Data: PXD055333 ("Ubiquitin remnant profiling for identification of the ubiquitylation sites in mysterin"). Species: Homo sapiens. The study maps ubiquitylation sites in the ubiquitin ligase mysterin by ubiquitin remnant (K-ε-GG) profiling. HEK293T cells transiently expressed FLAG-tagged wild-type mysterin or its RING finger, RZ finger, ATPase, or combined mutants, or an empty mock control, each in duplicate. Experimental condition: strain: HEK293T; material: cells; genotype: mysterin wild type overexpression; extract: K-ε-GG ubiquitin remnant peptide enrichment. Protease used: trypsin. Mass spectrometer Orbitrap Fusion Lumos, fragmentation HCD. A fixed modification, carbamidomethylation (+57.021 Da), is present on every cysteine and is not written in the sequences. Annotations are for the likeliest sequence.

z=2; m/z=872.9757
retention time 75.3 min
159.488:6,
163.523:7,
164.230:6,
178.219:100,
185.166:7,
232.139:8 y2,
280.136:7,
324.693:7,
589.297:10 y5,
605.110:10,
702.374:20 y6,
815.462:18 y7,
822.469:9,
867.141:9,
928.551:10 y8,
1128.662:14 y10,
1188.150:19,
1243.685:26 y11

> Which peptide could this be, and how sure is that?
SATK(gg)DSLIIIDELGR [0.99]